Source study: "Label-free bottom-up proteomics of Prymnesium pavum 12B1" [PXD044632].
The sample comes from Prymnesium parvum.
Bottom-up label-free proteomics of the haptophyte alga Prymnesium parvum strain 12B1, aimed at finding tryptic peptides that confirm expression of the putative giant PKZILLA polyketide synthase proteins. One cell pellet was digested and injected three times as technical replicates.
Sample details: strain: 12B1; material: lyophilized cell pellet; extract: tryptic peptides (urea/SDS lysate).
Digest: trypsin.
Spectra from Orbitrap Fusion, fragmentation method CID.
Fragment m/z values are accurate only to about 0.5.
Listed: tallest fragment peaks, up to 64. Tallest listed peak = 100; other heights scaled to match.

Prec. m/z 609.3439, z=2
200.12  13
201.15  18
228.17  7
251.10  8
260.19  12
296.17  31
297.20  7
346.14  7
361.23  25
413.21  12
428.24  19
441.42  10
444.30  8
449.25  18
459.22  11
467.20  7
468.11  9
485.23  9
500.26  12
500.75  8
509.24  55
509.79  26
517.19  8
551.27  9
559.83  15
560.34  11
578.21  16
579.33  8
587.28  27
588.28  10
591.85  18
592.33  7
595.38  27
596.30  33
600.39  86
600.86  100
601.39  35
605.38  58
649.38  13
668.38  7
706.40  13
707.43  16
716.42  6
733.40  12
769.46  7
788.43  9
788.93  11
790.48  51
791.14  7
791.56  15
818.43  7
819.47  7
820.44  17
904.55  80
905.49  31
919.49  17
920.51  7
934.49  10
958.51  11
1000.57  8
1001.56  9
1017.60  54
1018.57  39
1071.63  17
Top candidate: VTLNGQPFTLK
How sure: 99%
Mass error: -6.8 ppm
Share of listed intensity explained: 55%
Backbone bonds with an ion: 9 of 10
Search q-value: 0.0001
Taxon: Prymnesium parvum
Stretches of unproven order: P7-F8
Peak annotations: b2+ at 201.15, y2+ at 260.19, b3-H2O+ at 296.17, y3+ at 361.23, b4+ at 428.24, b5-H2O+ at 467.20, b5+ at 485.23, y9++ at 509.24, y10++ at 559.83, b6-H2O+ at 595.38, b6-NH3+ at 596.30, prec-H2O++ at 600.39, y5+ at 605.38, y6-NH3+ at 716.42, y6+ at 733.40, y7+ at 790.48, y8+ at 904.55, y8+ M+1 at 905.49, b9+ at 958.51, y9-NH3+ at 1000.57, y9+ at 1017.60, y9+ M+1 at 1018.57, b10+ at 1071.63